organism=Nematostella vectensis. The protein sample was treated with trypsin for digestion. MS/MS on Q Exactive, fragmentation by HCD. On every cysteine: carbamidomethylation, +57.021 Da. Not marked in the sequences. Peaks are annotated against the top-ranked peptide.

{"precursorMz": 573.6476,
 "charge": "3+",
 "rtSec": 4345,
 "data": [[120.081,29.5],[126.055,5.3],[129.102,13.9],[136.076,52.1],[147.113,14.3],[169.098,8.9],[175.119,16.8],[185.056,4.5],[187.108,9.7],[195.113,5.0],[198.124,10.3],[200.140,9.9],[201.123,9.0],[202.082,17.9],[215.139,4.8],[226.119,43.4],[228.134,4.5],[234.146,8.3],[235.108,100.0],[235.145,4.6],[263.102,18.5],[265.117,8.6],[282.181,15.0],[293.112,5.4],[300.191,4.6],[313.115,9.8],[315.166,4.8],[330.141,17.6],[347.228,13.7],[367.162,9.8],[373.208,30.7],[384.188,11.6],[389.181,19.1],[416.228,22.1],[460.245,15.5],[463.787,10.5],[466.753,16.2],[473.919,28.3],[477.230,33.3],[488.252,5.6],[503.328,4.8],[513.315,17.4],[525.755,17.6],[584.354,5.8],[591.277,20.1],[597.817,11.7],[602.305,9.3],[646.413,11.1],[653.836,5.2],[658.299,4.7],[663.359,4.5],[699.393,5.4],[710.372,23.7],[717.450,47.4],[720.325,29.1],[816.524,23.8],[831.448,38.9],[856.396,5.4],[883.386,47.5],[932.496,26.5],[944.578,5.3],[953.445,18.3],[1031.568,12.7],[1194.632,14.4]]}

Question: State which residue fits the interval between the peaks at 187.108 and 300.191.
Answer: The interval measures 113.083 and matches leucine or isoleucine (L/I), residue mass 113.084.

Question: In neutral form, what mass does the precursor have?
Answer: 1717.921 Da; that is (m/z − 1.00728) times 3.

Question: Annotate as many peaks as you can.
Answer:
ion	m/z
y1 +R	175.119
y4 +SIK	503.328
y5 +C	663.359
y7 +PA	831.448
y7++	416.228
y8 +T	932.496
y8++	466.753
y9 +V	1031.568
y10 +Y	1194.632
y10++	597.817
y12++ +PQ	710.372
y12+++	473.919
b2 +VS	187.108
b3 +L	300.191
y3-NH3++	200.140
b2-H2O	169.098
b3-H2O	282.181
internal PQY	389.181
internal PQYV	488.252
Imm-Y	136.076

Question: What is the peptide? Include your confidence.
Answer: VSLPQYVTPACSIKR (prob. 99%)